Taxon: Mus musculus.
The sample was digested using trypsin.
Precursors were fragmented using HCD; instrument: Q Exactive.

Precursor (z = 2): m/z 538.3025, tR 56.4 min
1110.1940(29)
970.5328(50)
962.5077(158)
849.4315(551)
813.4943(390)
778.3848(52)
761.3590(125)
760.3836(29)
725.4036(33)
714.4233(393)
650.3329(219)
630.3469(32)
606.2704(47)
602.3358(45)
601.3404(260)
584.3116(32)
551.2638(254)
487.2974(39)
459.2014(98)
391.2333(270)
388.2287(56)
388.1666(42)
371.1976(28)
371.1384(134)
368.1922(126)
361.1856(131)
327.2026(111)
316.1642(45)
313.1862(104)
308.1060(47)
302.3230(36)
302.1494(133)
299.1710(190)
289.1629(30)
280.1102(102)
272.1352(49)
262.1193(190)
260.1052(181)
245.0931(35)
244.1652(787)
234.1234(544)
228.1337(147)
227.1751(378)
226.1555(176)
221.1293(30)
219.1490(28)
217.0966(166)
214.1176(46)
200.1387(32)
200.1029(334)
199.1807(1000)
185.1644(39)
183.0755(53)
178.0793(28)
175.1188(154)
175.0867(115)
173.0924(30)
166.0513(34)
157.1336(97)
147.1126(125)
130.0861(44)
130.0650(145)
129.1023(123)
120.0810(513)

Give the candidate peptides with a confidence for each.
ILAQVC(+57.02)FPK [very high, 99%]

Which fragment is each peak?
147.1126 = y(1) +K, 244.1652 = y(2) +P, 391.2333 = y(3) +F, 551.2638 = y(4) +C(+57.02), 650.3329 = y(5) +V, 778.3848 = y(6) +Q, 849.4315 = y(7) +A, 962.5077 = y(8) +L, 227.1751 = b(2) +IL, 129.1023 = y(1)-18, 130.0861 = y(1)-17, 226.1555 = y(2)-18, 761.3590 = y(6)-17, 199.1807 = a(2), 200.1029 = AQ internal, 200.1387 = QV-28 internal, 228.1337 = QV internal, 260.1052 = VC(+57.02) internal, 280.1102 = C(+57.02)F-28 internal, 299.1710 = AQV internal, 308.1060 = C(+57.02)F internal, 313.1862 = LAQ internal, 388.1666 = QVC(+57.02) internal, 459.2014 = AQVC(+57.02) internal, 120.0810 = imm. F

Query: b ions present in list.
b2.

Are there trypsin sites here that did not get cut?
Missed sites: 0.

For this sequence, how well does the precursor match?
Referenced to the computed m/z of 538.3021, the error is +0.8 ppm.